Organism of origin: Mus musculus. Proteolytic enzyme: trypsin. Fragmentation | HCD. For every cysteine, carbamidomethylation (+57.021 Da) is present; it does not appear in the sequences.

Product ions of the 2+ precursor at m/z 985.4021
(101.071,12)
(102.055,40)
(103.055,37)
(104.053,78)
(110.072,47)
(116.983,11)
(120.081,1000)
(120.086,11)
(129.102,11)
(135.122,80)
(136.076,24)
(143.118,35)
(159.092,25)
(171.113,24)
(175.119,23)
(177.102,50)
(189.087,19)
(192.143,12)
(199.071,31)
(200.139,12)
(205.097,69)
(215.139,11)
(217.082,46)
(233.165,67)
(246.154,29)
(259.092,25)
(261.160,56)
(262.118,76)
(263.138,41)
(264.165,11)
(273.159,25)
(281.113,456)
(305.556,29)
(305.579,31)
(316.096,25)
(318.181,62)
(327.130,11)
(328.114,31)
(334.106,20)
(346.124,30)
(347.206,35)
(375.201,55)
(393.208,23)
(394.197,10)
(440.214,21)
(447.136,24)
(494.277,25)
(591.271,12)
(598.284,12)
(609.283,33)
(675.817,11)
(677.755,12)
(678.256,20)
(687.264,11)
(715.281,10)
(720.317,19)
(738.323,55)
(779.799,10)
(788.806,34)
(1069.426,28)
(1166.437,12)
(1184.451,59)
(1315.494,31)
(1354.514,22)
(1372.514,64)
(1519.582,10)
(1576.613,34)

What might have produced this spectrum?
K[Label:13C(6)]EESEESEDDMGFGLFD
Confidence: 99%
Lower-ranked matches: none close

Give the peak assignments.
y_2 +FD = 281.11, y_3 +L = 394.20, y_5 +FG = 598.28, b_2 +K[Label:13C(6)]E = 264.17, b_3 +E = 393.21, b_5 +SE = 609.28, b_6 +E = 738.32, b_9 +SED = 1069.43, b_10 +D = 1184.45, b_11 +M = 1315.49, b_12 +G = 1372.51, b_13 +F = 1519.58, b_14 +G = 1576.61, b_14 2+ = 788.81, b_2-H2O = 246.15, b_3-H2O = 375.20, b_5-H2O = 591.27, b_6-H2O = 720.32, b_10-H2O = 1166.44, b_12-H2O = 1354.51, b_12-H2O 2+ = 677.76, b_14-H2O 2+ = 779.80, GL-CO internal = 143.12, GL internal = 171.11, GF-CO internal = 177.10, ES-CO internal = 189.09, ES-H2O internal = 199.07, GF internal = 205.10, ES internal = 217.08, LF-CO internal = 233.17, EE internal = 259.09, LF internal = 261.16, GFG internal = 262.12, FGL internal = 318.18, EES-H2O internal = 328.11, EES internal = 346.12, SEDD internal = 447.14, immonium E = 102.06, immonium M = 104.05, immonium F = 120.08

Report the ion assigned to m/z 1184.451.
Assignment for m/z 1184.451: b_10, i.e. the first 10 residues (KEESEESEDD), charge 1+.

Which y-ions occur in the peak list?
y2, y3 and y5.

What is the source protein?
Large ribosomal subunit protein P1 (Rplp1, P47955), residues 98 to 114.

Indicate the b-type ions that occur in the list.
b2, b3, b5, b6, b9, b10, b11, b12, b13 and b14.